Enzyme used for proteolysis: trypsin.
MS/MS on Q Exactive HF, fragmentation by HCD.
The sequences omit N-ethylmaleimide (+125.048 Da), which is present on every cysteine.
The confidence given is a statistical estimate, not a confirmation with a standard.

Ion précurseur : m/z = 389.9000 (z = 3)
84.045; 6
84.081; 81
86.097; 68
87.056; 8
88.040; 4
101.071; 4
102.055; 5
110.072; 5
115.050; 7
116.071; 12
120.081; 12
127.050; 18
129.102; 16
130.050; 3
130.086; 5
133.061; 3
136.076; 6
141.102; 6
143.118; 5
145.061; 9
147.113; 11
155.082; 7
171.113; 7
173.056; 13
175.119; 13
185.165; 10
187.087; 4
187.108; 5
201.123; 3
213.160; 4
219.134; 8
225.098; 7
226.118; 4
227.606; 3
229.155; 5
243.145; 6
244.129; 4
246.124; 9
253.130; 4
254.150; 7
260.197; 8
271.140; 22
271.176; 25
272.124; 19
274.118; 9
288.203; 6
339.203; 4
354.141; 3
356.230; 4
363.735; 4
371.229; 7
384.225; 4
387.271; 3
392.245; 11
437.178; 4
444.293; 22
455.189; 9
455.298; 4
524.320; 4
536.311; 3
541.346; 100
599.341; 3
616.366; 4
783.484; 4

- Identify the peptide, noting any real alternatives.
  GDVIK[GG]PGVIR (99%)

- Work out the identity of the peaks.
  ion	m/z
y(1)	175.12
y(2)	288.20
y(3)	387.27
y(4)	444.29
y(5)	541.35
y(5)++	271.18
y(6)	783.48
y(6)++	392.25
b(2)	173.06
b(3)	272.12
y(5)-NH3	524.32
a(2)	145.06
a(3)	244.13
prec-NH3+++	384.23
internal PG	155.08
internal VI-CO	185.17
internal VI	213.16
internal PGV	254.15
internal IK[GG]	356.23
internal VIK[GG]	455.30
L/I immonium	86.10
D immonium	88.04

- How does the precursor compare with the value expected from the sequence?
  Against the calculated m/z of 389.8997, the error is +0.9 ppm.

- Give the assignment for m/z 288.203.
  m/z: 288.203 | Ion: y(2) | Description: the last 2 residues (IR), charge 1+